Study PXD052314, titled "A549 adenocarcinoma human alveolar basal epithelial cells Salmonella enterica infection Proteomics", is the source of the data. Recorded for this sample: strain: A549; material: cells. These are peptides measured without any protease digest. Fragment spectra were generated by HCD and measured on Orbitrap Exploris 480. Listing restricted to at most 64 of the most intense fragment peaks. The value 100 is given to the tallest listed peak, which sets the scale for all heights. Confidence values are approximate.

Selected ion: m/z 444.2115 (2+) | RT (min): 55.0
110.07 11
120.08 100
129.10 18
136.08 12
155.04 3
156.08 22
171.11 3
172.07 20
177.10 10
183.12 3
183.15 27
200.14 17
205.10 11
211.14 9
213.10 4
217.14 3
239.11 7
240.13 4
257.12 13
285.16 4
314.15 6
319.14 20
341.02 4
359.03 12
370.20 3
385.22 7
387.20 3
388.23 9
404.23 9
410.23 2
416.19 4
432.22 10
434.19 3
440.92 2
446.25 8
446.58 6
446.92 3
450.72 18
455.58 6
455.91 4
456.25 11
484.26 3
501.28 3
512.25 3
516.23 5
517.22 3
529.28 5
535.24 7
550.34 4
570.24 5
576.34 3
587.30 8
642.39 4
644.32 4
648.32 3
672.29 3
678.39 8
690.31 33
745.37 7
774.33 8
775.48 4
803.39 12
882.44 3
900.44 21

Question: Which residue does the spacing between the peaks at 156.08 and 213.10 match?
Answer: The spacing comes out at 57.02. That corresponds to glycine (G), residue mass 57.02.

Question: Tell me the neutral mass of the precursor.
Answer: The m/z less the proton mass (1.00728), all multiplied by 2, is 886.408 Da.

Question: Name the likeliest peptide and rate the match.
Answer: IGFGNWGH, 98%

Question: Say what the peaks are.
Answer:
156.08  y_1
213.10  y_2
570.24  y_5
774.33  y_7
171.11  b_2
110.07  Imm-H
120.08  Imm-F
Looks chimeric with: FGNLPICMAKTH, 3+, precursor 444.56. Ions: b_2 205.10, y_2 257.12, b_3 319.14, y_3 385.22, b_4 432.22, y_4 456.25, b_5 529.28, y_5 587.30, y_6 690.31, b_7 745.37, y_7 803.39, y_8 900.44